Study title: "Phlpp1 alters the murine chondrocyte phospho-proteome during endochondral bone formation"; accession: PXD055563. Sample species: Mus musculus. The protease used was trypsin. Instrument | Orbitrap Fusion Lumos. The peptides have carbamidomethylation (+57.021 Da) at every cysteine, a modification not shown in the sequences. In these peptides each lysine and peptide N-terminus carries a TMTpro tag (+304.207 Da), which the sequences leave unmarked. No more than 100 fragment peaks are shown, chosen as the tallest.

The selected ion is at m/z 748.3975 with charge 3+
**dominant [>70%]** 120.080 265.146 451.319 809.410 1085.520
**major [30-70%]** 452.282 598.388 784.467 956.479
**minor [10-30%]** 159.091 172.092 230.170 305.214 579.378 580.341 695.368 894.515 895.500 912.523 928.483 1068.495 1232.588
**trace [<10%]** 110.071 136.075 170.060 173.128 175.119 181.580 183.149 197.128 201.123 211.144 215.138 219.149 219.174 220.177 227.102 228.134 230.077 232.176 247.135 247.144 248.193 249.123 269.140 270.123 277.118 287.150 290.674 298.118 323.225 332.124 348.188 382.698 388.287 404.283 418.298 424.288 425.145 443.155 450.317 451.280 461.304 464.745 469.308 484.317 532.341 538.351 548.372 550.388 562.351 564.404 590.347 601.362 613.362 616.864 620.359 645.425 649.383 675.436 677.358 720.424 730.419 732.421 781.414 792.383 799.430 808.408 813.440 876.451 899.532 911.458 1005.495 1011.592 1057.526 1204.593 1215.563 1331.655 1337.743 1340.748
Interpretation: FQDNFEFVQWFK (confident)
Modified residues: only the fixed ones
Molecular formula: C97[13C]14H153N19[15N]4O26
Intensity explained: 67%
Bonds covered: 11 of 11
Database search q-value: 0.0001
From protein: Microtubule-associated protein RP/EB family member 1 (Mapre1, Q61166)
Protein positions: 101-112
Protein's organism: Mus musculus
Measured neutral mass: 2242.171 Da
Order not shown by the fragments: none
Labelled peaks: [(451.319, "y1"), (598.388, "y2"), (784.467, "y3"), (912.523, "y4"), (1011.592, "y5"), (452.282, "b1"), (580.341, "b2"), (695.368, "b3"), (809.410, "b4"), (956.479, "b5"), (1085.520, "b6"), (1232.588, "b7"), (1331.655, "b8"), (894.515, "y4-H2O"), (895.500, "y4-NH3"), (677.358, "b3-H2O"), (792.383, "b4-NH3"), (1068.495, "b6-NH3"), (1215.563, "b7-NH3"), (424.288, "a1"), (781.414, "a4"), (928.483, "a5"), (1057.526, "a6"), (1204.593, "a7"), (219.149, "int(FV-CO)"), (228.134, "int(VQ)"), (230.077, "int(DN)"), (247.144, "int(FV)"), (249.123, "int(FE-CO)"), (277.118, "int(FE)"), (120.080, "imm(F)"), (159.091, "imm(W)"), (305.214, "intact tag")]